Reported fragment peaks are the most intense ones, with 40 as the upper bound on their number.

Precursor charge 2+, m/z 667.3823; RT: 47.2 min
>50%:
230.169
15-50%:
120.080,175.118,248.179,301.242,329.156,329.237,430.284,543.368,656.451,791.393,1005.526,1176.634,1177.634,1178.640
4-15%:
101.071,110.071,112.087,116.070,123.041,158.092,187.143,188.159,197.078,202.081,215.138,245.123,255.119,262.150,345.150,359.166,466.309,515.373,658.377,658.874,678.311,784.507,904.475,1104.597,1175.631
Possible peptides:
* (+229.16)-VTILQSSNSR	near certain
Calculated monoisotopic mass: 1332.7564 Da | Mass error: -4.8 ppm | Share of listed intensity explained: 68% | Species: Mus musculus | Precursor neutral mass: 1332.750 Da
Peaks accounted for: 101.071 -> imm. Q; 112.087 -> imm. R-NH3; 158.092 -> y1-NH3; 175.118 -> y1; 187.143 -> int. TI-CO; 202.081 -> int. SN; 215.138 -> int. TI; 230.169 -> tag ion; 245.123 -> y2-NH3; 262.150 -> y2; 301.242 -> a1; 329.237 -> b1; 359.166 -> y3-NH3; 430.284 -> b2; 515.373 -> a3; 543.368 -> b3; 656.451 -> b4; 658.377 -> parent-H2O^2; 658.874 -> parent-NH3^2; 678.311 -> y6; 784.507 -> b5; 791.393 -> y7; 904.475 -> y8; 1005.526 -> y9

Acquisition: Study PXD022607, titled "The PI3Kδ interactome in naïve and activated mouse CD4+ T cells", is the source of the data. The sample was sourced from Mus musculus. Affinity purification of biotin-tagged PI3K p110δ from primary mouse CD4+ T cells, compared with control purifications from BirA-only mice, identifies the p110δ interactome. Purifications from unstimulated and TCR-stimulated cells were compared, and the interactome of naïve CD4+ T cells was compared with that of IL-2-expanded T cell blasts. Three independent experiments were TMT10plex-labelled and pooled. Conditions of this sample: material: CD4+ T cell blasts; extract: streptavidin affinity purification; mixed: p110δ-AviTag vs control pull-down, unstimulated vs TCR-stimulated. Enzyme used for proteolysis: trypsin. MS/MS on Q Exactive Plus, fragmentation by HCD.